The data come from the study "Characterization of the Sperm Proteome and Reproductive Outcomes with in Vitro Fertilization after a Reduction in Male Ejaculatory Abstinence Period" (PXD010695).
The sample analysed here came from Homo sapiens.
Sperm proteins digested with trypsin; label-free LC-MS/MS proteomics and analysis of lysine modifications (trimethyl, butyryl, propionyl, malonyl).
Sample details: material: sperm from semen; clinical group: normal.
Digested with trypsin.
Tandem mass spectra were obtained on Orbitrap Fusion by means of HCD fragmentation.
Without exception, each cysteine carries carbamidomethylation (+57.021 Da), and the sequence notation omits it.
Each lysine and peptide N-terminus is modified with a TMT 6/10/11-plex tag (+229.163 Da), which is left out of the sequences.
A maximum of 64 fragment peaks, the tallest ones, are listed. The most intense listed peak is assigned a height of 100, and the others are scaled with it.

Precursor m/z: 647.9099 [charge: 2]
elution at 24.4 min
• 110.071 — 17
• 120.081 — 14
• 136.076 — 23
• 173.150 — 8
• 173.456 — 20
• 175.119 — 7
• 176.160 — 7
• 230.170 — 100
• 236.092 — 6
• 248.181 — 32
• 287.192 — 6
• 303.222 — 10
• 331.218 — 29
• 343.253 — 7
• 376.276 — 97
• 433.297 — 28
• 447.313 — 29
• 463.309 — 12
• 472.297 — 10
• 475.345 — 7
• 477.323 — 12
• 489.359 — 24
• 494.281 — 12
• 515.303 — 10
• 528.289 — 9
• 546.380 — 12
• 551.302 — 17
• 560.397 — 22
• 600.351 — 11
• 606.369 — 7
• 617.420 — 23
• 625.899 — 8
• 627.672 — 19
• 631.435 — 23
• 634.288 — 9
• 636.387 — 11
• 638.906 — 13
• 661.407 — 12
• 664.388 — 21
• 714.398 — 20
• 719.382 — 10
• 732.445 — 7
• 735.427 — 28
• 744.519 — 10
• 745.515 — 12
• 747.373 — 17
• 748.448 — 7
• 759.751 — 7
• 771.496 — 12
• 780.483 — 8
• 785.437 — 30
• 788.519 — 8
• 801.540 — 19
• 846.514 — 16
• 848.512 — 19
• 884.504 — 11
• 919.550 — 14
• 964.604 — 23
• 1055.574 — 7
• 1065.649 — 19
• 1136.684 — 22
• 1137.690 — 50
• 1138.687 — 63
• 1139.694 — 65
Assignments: {"230.17": "tag ion", "376.28": "y1", "331.22": "b1", "447.31": "y2", "735.43": "b5", "136.08": "Y immonium", "631.44": "y4", "964.60": "y7", "560.40": "y3", "664.39": "b4", "848.51": "b6", "801.54": "y6", "551.30": "b3", "919.55": "b7", "638.91": "precursor-H2O^2+", "494.28": "b2", "303.22": "a1", "744.52": "y5"}
First choice: TYGLALAK - 99%
PTMs: only the fixed ones
Molecular formula: C55[13C]8H105N11[15N]2O15
Calculated monoisotopic mass: 1293.8062 Da
Source protein: Transketolase-like protein 2 (TKTL2, Q9H0I9)
Precursor neutral mass: 1293.805 Da
Stretches of unproven order: none